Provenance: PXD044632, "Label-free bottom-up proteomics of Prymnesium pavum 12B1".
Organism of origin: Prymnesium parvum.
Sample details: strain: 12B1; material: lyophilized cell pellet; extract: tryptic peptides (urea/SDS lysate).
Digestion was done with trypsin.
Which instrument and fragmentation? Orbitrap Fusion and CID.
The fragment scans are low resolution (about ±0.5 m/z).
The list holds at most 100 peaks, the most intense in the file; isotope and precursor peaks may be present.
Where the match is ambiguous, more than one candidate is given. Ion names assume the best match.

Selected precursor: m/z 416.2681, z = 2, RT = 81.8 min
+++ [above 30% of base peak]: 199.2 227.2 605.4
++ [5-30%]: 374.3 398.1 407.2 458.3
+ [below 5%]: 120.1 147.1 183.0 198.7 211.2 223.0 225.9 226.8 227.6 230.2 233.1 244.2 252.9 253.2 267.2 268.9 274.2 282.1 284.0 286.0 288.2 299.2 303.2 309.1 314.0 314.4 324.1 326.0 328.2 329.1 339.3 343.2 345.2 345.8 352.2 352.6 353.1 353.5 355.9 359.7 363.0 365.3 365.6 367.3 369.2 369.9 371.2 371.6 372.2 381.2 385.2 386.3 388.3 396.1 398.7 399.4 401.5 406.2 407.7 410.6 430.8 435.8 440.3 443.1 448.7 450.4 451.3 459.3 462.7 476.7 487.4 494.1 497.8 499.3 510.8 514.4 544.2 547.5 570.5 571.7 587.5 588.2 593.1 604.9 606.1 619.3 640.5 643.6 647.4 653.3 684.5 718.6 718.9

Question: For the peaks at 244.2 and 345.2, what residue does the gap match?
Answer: The spacing comes out at 101.0. That corresponds to threonine (T), residue mass 101.0.

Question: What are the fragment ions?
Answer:
244.2  y2
345.2  y3
458.3  y4
605.4  y5
303.2  y5++
718.6  y6
227.2  b2
374.3  b3
487.4  b4
199.2  a2
407.2  precursor-H2O++
459.3  y4 13C

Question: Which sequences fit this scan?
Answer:
- LLFLTPK - high, 99%